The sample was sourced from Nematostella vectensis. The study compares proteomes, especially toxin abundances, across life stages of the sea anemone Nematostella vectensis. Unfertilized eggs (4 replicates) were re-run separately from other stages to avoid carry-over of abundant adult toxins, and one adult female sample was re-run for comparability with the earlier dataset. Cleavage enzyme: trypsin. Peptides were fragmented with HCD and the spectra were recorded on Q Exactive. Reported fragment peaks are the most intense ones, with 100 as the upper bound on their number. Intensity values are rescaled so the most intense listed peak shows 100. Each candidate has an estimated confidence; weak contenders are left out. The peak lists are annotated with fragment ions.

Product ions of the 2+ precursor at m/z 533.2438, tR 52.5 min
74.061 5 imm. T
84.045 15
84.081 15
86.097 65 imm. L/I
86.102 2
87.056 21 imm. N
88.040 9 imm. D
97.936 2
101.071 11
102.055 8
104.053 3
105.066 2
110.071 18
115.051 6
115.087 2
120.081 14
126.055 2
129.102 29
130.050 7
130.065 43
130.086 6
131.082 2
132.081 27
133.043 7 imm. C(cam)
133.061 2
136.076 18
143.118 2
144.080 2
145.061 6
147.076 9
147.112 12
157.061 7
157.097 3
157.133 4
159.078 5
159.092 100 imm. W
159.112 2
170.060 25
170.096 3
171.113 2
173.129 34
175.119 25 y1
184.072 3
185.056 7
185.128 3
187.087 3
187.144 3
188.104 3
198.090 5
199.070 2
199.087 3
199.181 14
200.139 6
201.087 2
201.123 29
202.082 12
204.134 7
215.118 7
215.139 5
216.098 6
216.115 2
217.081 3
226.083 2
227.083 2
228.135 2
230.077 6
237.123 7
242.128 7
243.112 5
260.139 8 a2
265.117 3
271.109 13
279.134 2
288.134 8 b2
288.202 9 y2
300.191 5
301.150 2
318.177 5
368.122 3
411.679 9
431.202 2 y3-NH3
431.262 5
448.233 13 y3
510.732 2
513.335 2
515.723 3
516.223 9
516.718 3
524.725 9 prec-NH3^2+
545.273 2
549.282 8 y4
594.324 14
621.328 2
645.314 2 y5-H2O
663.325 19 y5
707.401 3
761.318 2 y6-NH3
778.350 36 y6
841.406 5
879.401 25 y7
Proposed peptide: WTDNTC[+57.0215]IR
ID confidence: 99%
Molecular formula: C44H68N14O15S; Calculated mass: 1064.4709 Da; Error: +2.0 ppm; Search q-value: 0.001